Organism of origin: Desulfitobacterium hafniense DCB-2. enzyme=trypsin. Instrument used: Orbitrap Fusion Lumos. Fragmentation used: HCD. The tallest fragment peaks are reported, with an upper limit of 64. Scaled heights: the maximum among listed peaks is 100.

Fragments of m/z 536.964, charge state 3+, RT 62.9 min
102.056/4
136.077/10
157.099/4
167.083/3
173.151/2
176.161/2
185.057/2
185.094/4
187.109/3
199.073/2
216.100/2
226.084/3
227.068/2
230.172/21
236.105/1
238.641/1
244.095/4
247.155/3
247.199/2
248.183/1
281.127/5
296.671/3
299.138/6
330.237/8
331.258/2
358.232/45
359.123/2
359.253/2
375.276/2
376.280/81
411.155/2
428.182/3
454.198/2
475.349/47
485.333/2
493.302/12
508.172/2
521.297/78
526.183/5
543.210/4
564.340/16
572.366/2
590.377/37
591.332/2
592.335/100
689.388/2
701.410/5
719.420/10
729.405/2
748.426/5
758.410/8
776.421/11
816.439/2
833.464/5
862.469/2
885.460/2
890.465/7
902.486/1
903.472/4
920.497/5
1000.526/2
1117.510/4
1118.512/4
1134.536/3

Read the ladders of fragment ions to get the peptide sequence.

From precursor m/z 536.964 and charge 3+, the neutral mass comes to 1607.870 Da.

y-ion ladder, read starting at the C-terminus, from H2O plus a proton (19.018):
y1 376.280: +357.262 = K(+229.16)
y2 475.349: +99.069 = V
y3 590.377: +115.028 = D
y4 719.420: +129.043 = E
y5 833.464: +114.044 = N
y6 920.497: +87.033 = S
Spacing between the final y ion and MH+: 688.38 = a gap (residues unknown)

The b series goes from the N-terminus, and its starting value is a proton (1.007):
b1 358.232: +357.225 = Q with the terminal +229.16
b2 521.297: +163.065 = Y
b3 592.335: +71.038 = A
b4 689.388: +97.053 = P
b5 776.421: +87.033 = S
b6 890.465: +114.044 = N
b8 1134.536: +244.071 = a gap consistent with D + E, or M(+15.99) + P
Subtract the last b ion from the whole peptide (MH+, less water): 456.33 = a gap consistent with K(+229.16) + V

Matched peptide: [TMT6plex]-QYAPSNEDVK[TMT6plex]. Calculated mass: 1607.856 Da.

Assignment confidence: firm
Peaks accounted for: 376.280 (y1+); 475.349 (y2+); 590.377 (y3+); 719.420 (y4+); 833.464 (y5+); 920.497 (y6+); 358.232 (b1+); 521.297 (b2+); 592.335 (b3+); 689.388 (b4+); 776.421 (b5+); 890.465 (b6+); 1134.536 (b8+); 359.253 (y1-NH3+); 572.366 (y3-H2O+); 701.410 (y4-H2O+); 816.439 (y5-NH3+); 902.486 (y6-H2O+); 903.472 (y6-NH3+); 1000.526 (y7-NH3+); 758.410 (b5-H2O+); 1117.510 (b8-NH3+); 330.237 (a1+); 493.302 (a2+); 564.340 (a3+); 748.426 (a5+); 862.469 (a6+); 157.099 (int(PS-CO)); 167.083 (int(PS-H2O)); 185.094 (int(PS)); 216.100 (int(NE-CO)); 226.084 (int(NE-H2O)); 244.095 (int(NE)); 281.127 (int(PSN-H2O)); 299.138 (int(PSN)); 359.123 (int(NED)); 428.182 (int(PSNE)); 543.210 (int(PSNED)); 102.056 (imm. E); 136.077 (imm. Y); 230.172 (tag ion); 1118.512 (b8-NH3+ 13C)